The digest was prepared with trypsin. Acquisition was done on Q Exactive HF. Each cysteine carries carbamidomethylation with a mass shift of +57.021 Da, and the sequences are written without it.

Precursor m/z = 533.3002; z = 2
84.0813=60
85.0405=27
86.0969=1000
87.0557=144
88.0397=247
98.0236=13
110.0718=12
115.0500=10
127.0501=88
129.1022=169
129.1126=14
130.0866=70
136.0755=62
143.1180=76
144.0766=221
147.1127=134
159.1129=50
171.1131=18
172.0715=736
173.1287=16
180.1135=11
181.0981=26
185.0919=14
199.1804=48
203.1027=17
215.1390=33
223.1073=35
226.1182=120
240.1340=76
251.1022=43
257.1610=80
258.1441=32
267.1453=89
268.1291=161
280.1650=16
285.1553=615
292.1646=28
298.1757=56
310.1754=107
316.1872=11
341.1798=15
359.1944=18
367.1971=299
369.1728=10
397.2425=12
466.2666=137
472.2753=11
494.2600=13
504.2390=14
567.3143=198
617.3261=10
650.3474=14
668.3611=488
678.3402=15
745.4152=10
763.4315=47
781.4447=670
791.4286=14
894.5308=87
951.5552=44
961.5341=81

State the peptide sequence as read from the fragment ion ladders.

The 2+ precursor at m/z 533.3002 corresponds to a neutral mass of 1064.586 Da.

y ions: C-terminus first, starting mass water plus a proton (19.018):
y1 147.1127: +128.0949 = K
y2 310.1754: +163.0627 = Y
y3 367.1971: +57.0217 = G
y4 466.2666: +99.0695 = V
y5 567.3143: +101.0477 = T
y6 668.3611: +101.0468 = T
y7 781.4447: +113.0836 = L/I
y8 894.5308: +113.0861 = L/I
y9 951.5552: +57.0244 = G
The last y ion falls 114.04 short of MH+, which corresponds to N

The b-ion series, read from the N-terminus, with a start of 1.007 (one proton):
b2 172.0715: +171.0642 = tentatively G + N, order unknown
b3 285.1553: +113.0838 = L/I

The sequence assigned to this spectrum is NGLLTTVGYK, and its computed mass is 1064.587 Da. Note that the steps do not separate L from I.

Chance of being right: 0.99
Matched peaks: K-NH3 immonium at 84.0813, L/I immonium at 86.0969, a1+ at 87.0557, y1-H2O+ at 129.1022, y1-NH3+ at 130.0866, Y immonium at 136.0755, int(GL-CO) at 143.1180, a2+ at 144.0766, y1+ at 147.1127, int(GL) at 171.1131, b2+ at 172.0715, int(TT-H2O) at 185.0919, int(TT) at 203.1027, int(LT) at 215.1390, int(TVG-H2O) at 240.1340, a3+ at 257.1610, int(TVG) at 258.1441, b3-H2O+ at 267.1453, b3-NH3+ at 268.1291, b3+ at 285.1553, y2-H2O+ at 292.1646, int(LTT-H2O) at 298.1757, y2+ at 310.1754, int(LTT) at 316.1872, int(TTVG) at 359.1944, y3+ at 367.1971, y4+ at 466.2666, y5+ at 567.3143, y6-H2O+ at 650.3474, y6+ at 668.3611, y7-H2O+ at 763.4315, y7+ at 781.4447, y8+ at 894.5308, y9+ at 951.5552